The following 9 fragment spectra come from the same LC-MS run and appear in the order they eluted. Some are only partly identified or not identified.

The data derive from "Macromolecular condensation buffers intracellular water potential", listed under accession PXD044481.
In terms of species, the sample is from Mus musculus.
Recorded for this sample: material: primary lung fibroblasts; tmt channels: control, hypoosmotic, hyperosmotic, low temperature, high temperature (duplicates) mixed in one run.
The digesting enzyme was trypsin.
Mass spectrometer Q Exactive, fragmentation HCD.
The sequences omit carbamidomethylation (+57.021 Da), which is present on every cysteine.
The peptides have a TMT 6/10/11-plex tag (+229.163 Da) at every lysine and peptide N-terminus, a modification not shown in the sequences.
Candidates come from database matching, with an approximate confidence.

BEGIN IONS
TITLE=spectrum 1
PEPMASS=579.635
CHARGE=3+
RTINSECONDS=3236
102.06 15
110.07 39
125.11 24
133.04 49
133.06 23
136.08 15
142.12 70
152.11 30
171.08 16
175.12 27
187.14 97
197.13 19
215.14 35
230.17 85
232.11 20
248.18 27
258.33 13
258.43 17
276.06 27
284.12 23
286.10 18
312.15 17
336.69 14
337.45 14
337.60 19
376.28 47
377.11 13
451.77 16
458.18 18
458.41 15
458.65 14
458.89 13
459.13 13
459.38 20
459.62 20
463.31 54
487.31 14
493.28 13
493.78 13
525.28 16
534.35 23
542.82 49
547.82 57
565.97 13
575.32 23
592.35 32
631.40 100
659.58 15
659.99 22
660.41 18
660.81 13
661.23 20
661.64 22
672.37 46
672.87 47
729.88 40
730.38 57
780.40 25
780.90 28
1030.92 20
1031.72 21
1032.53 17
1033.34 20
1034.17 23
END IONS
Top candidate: not identified
Neutral mass: 1735.883 Da

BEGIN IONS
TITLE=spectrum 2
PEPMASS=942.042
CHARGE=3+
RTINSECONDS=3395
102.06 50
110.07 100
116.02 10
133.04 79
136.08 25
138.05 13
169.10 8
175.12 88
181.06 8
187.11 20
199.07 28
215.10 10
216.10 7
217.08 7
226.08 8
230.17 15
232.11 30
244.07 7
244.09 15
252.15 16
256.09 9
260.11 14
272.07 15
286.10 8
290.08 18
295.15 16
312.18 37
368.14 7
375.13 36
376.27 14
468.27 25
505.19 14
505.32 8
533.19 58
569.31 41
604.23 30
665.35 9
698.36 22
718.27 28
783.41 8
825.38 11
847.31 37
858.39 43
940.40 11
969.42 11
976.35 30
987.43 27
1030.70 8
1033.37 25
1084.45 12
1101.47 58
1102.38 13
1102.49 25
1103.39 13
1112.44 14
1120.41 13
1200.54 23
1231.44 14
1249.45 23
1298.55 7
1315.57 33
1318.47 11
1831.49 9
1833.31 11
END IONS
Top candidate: no confident match
Neutral mass: 2823.104 Da

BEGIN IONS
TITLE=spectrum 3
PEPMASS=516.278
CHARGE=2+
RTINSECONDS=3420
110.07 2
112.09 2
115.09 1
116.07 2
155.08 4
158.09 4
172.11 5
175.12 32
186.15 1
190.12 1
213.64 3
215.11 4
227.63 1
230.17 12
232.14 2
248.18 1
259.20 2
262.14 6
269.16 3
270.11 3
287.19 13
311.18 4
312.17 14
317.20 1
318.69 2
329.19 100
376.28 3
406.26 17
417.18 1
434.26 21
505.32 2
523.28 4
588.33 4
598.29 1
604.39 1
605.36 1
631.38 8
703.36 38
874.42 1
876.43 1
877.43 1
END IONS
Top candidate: GFPGDPGR
Confidence in the match: probable, 95%
Not ruled out: none in contention
Calculated monoisotopic mass: 1030.5399 Da
Bonds covered: 6 of 7
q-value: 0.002
Protein match: Collagen alpha-2(IV) chain (Col4a2, P08122)
Neutral mass: 1030.541 Da
Assigned peaks:
* 112.09 = immonium R-NH3
* 155.08 = int(PG)
* 158.09 = y1-NH3
* 175.12 = y1
* 215.11 = y2-NH3
* 230.17 = whole tag
* 232.14 = y2
* 259.20 = a1
* 270.11 = int(PGD)
* 287.19 = b1
* 311.18 = y3-H2O
* 312.17 = y3-NH3
* 329.19 = y3
* 406.26 = a2
* 417.18 = int(FPGD)
* 434.26 = b2
* 588.33 = b4
* 598.29 = y6
* 703.36 = b5

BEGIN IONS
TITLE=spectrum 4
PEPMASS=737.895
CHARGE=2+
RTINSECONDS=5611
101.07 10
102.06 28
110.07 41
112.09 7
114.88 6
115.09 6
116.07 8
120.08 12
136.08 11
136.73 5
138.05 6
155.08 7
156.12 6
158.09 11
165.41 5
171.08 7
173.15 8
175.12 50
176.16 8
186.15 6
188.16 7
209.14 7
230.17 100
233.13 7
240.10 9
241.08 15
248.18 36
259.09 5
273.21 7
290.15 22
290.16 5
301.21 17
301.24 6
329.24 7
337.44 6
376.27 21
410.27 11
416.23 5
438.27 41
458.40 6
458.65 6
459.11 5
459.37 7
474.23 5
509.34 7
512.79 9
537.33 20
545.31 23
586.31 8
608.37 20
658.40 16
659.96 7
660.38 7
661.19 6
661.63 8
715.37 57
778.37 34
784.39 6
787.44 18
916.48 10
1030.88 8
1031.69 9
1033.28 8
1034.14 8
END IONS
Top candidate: no reliable match
Neutral mass: 1473.775 Da

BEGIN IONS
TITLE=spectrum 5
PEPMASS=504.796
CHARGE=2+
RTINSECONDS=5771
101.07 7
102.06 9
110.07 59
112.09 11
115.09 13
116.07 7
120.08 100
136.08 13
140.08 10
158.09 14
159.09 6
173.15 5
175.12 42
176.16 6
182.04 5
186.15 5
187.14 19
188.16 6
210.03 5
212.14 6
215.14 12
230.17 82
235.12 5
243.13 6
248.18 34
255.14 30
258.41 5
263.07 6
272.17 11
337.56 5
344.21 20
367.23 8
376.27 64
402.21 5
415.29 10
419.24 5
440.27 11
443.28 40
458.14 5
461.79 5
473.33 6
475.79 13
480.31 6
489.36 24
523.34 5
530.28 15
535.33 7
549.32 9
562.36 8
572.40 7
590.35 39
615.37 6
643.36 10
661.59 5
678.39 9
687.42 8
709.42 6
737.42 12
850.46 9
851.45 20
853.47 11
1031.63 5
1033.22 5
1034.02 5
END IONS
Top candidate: unassigned
Neutral mass: 1007.577 Da

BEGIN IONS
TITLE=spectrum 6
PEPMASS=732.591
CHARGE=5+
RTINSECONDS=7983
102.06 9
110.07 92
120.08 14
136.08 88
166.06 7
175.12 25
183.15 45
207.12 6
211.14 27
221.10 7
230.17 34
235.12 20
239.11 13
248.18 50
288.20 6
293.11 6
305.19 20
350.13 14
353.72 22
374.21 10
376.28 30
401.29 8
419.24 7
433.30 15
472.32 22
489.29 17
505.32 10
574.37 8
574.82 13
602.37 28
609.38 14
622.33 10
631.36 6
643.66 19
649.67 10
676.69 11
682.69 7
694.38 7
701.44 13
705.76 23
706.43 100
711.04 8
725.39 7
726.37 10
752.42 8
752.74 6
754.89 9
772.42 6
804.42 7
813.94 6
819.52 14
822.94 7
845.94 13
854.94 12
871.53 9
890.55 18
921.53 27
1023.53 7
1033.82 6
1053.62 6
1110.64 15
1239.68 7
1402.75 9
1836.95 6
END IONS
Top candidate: no confident match
Neutral mass: 3657.919 Da

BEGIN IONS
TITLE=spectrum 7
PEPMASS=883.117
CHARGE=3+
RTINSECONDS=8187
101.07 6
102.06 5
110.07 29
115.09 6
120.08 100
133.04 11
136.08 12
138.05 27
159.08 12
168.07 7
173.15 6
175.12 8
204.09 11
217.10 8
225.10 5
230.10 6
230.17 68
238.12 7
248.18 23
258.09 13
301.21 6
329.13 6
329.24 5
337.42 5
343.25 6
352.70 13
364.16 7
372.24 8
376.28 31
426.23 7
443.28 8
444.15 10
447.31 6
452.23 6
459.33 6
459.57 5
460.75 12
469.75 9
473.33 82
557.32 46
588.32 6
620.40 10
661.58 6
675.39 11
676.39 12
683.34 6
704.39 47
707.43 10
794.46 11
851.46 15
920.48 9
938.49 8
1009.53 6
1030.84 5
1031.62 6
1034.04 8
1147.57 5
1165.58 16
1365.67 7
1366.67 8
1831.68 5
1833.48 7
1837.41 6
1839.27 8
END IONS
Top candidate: unknown
Neutral mass: 2646.329 Da

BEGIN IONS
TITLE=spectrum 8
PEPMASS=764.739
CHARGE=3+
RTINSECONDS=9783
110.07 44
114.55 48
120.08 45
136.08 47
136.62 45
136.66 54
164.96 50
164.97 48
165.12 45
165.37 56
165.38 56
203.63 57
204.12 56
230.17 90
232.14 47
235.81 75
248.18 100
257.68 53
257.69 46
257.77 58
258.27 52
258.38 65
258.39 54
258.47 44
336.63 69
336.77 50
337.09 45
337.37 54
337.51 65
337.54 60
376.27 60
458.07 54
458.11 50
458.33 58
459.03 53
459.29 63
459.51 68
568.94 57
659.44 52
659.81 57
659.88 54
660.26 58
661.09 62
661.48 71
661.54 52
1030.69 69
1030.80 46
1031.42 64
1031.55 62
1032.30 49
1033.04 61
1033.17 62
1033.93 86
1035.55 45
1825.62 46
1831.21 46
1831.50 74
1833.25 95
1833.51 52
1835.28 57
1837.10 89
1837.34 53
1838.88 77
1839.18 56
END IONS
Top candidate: no reliable match
Neutral mass: 2291.195 Da

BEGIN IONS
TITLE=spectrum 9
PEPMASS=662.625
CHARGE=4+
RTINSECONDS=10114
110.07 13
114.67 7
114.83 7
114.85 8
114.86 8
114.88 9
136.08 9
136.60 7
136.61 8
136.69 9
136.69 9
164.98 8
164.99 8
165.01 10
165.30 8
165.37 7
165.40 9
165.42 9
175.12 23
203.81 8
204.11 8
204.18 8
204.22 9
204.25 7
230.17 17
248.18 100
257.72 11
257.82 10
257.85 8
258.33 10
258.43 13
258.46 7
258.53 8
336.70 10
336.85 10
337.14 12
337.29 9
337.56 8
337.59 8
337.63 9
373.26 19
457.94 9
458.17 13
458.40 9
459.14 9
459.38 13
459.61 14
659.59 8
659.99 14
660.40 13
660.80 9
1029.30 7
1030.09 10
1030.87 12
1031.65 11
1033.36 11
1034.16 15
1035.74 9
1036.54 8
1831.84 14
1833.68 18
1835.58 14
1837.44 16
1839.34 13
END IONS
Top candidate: no peptide assigned
Neutral mass: 2646.471 Da